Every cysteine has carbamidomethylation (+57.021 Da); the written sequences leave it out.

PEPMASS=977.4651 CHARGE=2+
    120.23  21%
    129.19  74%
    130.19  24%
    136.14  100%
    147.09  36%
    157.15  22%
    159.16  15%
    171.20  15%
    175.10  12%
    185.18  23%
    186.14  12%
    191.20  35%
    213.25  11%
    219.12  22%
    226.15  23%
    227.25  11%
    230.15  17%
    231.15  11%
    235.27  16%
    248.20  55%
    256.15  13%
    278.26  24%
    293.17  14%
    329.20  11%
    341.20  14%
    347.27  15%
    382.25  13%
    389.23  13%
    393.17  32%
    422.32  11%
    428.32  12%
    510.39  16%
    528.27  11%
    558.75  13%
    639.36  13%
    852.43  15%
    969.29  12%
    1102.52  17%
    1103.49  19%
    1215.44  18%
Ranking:
#1 AFYNDKLGNYEEYVTK - almost certain
Modified residues: none
Chemical formula: C90H128N20O29
Cleavages seen: 8 of 15
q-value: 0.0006
Precursor neutral mass: 1952.916 Da
Marked peaks: 147.09: y1+, 248.20: y2+, 347.27: y3+, 510.39: y4+, 639.36: y5+, 1102.52: y9+, 219.12: b2+, 382.25: b3+, 852.43: b7+, 129.19: y1-H2O+, 230.15: y2-H2O+, 329.20: y3-H2O+, 191.20: a2+, 120.23: imm F, 136.14: imm Y

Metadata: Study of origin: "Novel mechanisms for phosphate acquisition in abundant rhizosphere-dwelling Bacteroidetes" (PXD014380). This one is from Flavobacterium sp. 316. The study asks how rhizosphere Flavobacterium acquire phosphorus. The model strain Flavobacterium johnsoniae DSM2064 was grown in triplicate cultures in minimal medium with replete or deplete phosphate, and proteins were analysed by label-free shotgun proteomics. Recorded for this sample: strain: DSM2064 (UW101); treatment: phosphate deplete; dose: 50 µM KH2PO4; medium: Minimal A medium with glucose. Protein digestion was performed with trypsin. The mass spectrometer was Orbitrap Fusion ETD. Fragments were measured at unit resolution, so match them within 0.5 m/z.